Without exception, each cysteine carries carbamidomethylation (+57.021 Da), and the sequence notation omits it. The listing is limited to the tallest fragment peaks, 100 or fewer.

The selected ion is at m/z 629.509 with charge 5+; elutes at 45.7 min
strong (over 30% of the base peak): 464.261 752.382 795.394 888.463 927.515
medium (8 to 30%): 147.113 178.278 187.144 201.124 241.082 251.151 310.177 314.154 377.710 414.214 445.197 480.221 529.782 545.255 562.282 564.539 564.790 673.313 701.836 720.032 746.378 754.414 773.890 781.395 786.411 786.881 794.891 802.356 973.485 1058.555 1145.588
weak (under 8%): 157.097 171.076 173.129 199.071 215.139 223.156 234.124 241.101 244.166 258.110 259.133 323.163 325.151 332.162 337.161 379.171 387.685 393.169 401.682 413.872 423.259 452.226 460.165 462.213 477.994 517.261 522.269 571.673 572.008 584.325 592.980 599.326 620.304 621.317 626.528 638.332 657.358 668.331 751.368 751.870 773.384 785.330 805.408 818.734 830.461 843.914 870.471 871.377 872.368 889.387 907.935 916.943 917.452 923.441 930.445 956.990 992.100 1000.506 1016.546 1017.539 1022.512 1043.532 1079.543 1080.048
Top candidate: LHYMQESPGTSHPMLRFDYVPSFLYK (prob. 99%)
Modifications: none | Chemical formula: C146H211N35O39S2 | Cleavages seen: 16 of 25 | Source protein: Guanine nucleotide exchange protein SMCR8 (SMCR8, Q8TEV9) | Position in protein: 911-936 | Species: Homo sapiens | Measured neutral mass: 3142.509 Da | Order not shown by the fragments: L1-H2, G9-T10, P13-D18, Y19-V20, S22-F23
Interpreted peaks:
- y1, 147.113
- y2, 310.177
- y3, 423.259
- y5, 657.358
- y6, 754.414
- y6^2, 377.710
- y8, 1016.546
- y14^2, 888.463
- y15^2, 956.990
- y15^3, 638.332
- y16^2, 1000.506
- y18^2, 1079.543
- y18^3, 720.032
- y19^3, 752.382
- y20^3, 781.395
- b2, 251.151
- b3, 414.214
- b4, 545.255
- b5, 673.313
- b5^2, 337.161
- b6, 802.356
- b6^2, 401.682
- b7, 889.387
- b7^2, 445.197
- b6-17, 785.330
- b6-17^2, 393.169
- b7-18, 871.377
- b7-17, 872.368
- a2, 223.156
- a4, 517.261
- int QE, 258.110
- int PSF, 332.162
- int PGTSH, 480.221
- y18^2+i, 1080.048

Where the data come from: The study's record names Homo sapiens and Mus musculus. Experimental condition: genotype: JMJD5 wild type. Digested with trypsin. Spectra were recorded on Orbitrap Fusion Lumos using HCD fragmentation.